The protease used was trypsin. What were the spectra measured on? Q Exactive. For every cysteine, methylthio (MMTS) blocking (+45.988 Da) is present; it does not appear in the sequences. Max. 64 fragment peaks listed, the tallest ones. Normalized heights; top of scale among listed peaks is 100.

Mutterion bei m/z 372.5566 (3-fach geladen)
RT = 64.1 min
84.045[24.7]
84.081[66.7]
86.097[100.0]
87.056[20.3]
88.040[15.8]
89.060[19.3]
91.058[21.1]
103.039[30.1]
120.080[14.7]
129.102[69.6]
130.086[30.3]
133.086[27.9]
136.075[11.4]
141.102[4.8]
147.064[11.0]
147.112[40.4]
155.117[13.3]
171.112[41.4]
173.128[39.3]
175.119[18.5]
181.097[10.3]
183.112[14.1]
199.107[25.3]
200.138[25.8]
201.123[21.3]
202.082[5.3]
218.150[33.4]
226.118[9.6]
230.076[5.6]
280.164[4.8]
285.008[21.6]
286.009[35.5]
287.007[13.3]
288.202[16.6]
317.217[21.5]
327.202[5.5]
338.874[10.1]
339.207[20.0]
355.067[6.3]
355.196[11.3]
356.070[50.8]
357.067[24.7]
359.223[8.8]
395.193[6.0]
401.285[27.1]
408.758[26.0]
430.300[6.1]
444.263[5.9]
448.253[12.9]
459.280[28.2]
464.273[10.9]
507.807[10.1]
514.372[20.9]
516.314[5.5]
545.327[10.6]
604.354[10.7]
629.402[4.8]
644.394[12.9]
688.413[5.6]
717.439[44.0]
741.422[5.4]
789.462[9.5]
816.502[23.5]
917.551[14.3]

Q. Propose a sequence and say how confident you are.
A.
1. TPTVIRPGFK | 99%

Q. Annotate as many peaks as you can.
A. 84.081 immonium K-NH3, 86.097 immonium L/I, 120.080 immonium F, 129.102 y(1)-H2O, 130.086 y(1)-NH3, 147.112 y(1), 171.112 a(2), 181.097 b(2)-H2O, 199.107 b(2), 338.874 y(9)³⁺, 359.223 y(6)²⁺, 408.758 y(7)²⁺, 448.253 y(4), 459.280 y(8)²⁺, 507.807 y(9)²⁺, 604.354 y(5), 717.439 y(6), 816.502 y(7), 917.551 y(8)